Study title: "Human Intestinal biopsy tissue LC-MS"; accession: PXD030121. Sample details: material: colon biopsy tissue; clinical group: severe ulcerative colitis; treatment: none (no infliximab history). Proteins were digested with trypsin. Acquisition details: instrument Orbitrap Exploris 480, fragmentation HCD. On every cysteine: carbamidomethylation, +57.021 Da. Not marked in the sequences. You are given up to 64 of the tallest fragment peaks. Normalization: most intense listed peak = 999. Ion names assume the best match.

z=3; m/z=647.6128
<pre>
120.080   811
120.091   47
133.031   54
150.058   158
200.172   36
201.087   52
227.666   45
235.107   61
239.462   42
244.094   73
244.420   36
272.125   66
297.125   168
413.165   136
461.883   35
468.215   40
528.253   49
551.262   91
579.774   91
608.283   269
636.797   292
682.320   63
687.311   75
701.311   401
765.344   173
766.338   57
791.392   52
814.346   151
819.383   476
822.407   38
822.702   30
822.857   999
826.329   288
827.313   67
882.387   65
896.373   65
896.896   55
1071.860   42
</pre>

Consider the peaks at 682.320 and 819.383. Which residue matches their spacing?
The match is histidine (H): gap 137.063, residue mass 137.059.

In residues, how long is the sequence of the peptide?
19 residues.

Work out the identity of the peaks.
ion	m/z
y1 +M	150.058
y2 +F	297.125
b4	528.253
b6 +PG	682.320
b7 +H	819.383
b11^2	551.262
b12^2 +G	579.774
b13^2 +G	608.283
b14^2 +G	636.797
b15^2 +E	701.311
b16^2 +Q	765.344
b17^2 +D	822.857
b17-NH3^2	814.346
a7	791.392
internal EN	244.094
imm. F	120.080

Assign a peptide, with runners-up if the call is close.
RQENPGHPGGAGGGEQDFM (confident, 99%)

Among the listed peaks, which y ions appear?
y1 and y2.

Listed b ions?
b4, b6, b7, b11, b12, b13, b14, b15, b16 and b17.